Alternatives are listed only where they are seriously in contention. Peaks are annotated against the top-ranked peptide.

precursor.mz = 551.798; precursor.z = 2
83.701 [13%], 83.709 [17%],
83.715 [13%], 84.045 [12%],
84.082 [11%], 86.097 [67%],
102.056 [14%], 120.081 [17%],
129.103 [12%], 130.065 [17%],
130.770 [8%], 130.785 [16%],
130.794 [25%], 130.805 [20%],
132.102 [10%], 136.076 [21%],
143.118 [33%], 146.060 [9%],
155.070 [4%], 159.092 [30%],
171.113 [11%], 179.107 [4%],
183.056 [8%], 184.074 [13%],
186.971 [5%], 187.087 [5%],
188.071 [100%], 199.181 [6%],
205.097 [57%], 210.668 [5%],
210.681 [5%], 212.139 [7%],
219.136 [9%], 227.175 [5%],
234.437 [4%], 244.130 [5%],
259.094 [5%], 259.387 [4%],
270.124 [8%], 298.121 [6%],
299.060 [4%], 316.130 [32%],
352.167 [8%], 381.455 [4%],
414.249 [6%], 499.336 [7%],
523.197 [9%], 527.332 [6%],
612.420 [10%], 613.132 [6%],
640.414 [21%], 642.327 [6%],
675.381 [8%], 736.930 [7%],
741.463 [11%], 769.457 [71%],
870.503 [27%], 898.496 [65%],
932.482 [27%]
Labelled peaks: [(205.097, "y1 +W"), (932.482, "y7"), (171.113, "b2 +AV"), (414.249, "b4 +SR"), (527.332, "b5 +I"), (640.414, "b6 +L"), (769.457, "b7 +E"), (898.496, "b8 +E"), (187.087, "y1-H2O"), (316.130, "y2-H2O"), (143.118, "a2"), (499.336, "a5"), (612.420, "a6"), (741.463, "a7"), (870.503, "a8"), (199.181, "int(IL-CO)"), (227.175, "int(IL)"), (259.094, "int(EE)"), (84.045, "Imm-E-H2O"), (86.097, "Imm-L/I"), (102.056, "Imm-E"), (159.092, "Imm-W")]
Top hit: AVSRILEEW
Probability: 99%
PTMs: none | Calculated monoisotopic mass: 1101.5819 Da | Intensity explained: 54% | Protein match: WW domain-containing oxidoreductase (WWOX, Q9NZC7) | Protein positions: 164-172 | Taxon: Homo sapiens

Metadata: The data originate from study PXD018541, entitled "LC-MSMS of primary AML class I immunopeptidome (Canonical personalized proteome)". organism=Homo sapiens. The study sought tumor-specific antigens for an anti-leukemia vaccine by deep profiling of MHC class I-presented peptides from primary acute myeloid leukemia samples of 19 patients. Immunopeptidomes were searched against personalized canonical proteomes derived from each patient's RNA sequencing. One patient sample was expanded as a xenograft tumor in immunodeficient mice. Sample details: material: leukemic blasts; clinical group: acute myeloid leukemia; extract: MHC class I peptides. No protease digestion was performed before the peptides were measured. Note that the instrument was Q Exactive HF.